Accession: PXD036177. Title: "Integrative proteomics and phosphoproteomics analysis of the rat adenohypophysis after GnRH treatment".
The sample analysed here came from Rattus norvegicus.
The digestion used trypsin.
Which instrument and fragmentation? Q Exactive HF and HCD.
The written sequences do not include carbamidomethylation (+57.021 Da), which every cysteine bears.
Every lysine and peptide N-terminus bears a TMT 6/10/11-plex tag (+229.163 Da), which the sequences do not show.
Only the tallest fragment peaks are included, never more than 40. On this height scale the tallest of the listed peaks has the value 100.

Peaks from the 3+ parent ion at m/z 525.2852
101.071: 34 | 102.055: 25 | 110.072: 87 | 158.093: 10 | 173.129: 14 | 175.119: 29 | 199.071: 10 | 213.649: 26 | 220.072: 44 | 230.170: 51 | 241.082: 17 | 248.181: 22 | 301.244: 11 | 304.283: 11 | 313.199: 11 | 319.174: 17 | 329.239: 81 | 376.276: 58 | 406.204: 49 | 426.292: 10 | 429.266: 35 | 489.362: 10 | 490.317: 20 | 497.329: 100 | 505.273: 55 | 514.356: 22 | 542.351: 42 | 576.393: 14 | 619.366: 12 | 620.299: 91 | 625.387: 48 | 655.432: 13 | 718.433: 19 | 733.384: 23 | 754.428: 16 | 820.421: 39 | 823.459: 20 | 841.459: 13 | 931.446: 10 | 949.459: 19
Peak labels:
ion	m/z
y1 +R	175.119
y3 +GS	319.174
y4 +S	406.204
y5 +V	505.273
y6 +D	620.299
y7 +L	733.384
y8 +S	820.421
y9 +E	949.459
b1 +V	329.239
b2 +P	426.292
b3 +A	497.329
b4 +Q	625.387
b5 +E	754.428
b6 +S	841.459
y1-NH3	158.093
y9-H2O	931.446
b6-H2O	823.459
a1	301.244
Q immonium	101.071
E immonium	102.055
cleaved tag	230.170
Best match: VPAQESLDVSGSR
Est. probability: 99%
Alternative assignments: none found
PTMs: only the fixed ones; Theoretical neutral mass: 1572.8310 Da; Explained intensity: 61%; Bonds covered: 11 of 12; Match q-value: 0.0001; Stretches of unproven order: G11-S12